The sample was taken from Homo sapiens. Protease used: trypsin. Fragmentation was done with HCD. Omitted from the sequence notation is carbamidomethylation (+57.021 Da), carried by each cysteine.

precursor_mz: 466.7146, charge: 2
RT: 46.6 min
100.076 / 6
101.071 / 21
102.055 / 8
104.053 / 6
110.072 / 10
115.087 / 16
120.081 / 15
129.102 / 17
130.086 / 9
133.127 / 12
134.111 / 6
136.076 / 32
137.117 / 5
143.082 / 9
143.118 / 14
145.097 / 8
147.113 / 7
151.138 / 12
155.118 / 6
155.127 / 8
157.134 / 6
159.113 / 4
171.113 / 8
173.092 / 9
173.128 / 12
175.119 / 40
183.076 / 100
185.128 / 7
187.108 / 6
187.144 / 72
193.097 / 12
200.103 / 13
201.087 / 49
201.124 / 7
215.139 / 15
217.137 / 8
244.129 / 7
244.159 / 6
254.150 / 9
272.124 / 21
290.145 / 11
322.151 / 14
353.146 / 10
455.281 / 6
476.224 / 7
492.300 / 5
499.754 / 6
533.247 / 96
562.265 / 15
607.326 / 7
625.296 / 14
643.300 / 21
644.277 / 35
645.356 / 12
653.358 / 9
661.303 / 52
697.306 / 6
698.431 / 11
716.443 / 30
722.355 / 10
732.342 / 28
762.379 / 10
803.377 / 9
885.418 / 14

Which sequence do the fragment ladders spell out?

The precursor sits at m/z 466.7146 with charge 2+, so the neutral mass is 931.415 Da.

y series | from C-terminus | start H2O + H+ (19.018):
y1 175.119: +156.101 = R
y2 290.145: +115.026 = D
y3 476.224: +186.079 = W
y4 533.247: +57.023 = G
y5 661.303: +128.056 = Q
y6 732.342: +71.039 = A
y7 803.377: +71.035 = A
Spacing between the final y ion and MH+: 129.04 = tentatively E

b series, N-terminal end first, starting from the mass of a proton (1.007):
b2 201.087: +200.080 = a gap that may be A + E (this step gives no order)
b3 272.124: +71.037 = A

These singly charged ions give only part of the sequence: <gap 129.04>AAQGWDR.

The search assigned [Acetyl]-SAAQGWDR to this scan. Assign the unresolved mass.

The gap of 129.04 is [Acetyl]-S, calculated 129.043.
Total: 931.415 Da calculated, 931.415 Da from the precursor.

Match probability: 99%
Ion assignments: 175.119: y1 | 290.145: y2 | 476.224: y3 | 533.247: y4 | 661.303: y5 | 732.342: y6 | 803.377: y7 | 201.087: b2 | 272.124: b3 | 643.300: y5-H2O | 644.277: y5-NH3 | 322.151: y5-H2O^2+ | 183.076: b2-H2O | 102.055: a1 | 173.092: a2 | 244.129: a3 | 115.087: int(AA-CO) | 143.082: int(AA) | 200.103: int(AQ) | 101.071: imm(Q)